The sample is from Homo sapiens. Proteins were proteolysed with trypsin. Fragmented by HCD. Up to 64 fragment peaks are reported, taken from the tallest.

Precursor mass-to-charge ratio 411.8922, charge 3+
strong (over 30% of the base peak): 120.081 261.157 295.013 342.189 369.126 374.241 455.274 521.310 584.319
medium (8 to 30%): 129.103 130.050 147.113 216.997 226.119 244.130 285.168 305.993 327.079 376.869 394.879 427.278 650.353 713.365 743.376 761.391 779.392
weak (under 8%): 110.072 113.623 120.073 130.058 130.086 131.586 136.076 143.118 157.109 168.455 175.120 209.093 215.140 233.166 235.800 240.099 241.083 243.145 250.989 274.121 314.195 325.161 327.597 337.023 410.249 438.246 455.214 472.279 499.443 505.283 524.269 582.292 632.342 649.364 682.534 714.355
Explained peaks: 147.113 = y(1), 261.157 = y(2), 374.241 = y(3), 521.310 = y(4), 650.353 = y(5), 779.392 = y(6), 285.168 = b(2), 342.189 = b(3), 455.274 = b(4), 584.319 = b(5), 713.365 = b(6), 129.103 = y(1)-H2O, 130.086 = y(1)-NH3, 243.145 = y(2)-H2O, 244.130 = y(2)-NH3, 761.391 = y(6)-H2O, 325.161 = b(3)-NH3, 438.246 = b(4)-NH3, 314.195 = a(3), 427.278 = a(4), 120.081 = imm. F
Top hit: RQGLEQ[+0.9840]FINK
Estimated probability: 0.99
Mods: deamidation on Q6
Calculated monoisotopic mass: 1232.6513 Da
Error: +2.8 ppm
Cleavages seen: 8 of 9
Protein: Sorting nexin-12 (SNX12, Q9UMY4)
Location: 120-129
Species: Homo sapiens
Residues the ladder does not order: R1-Q2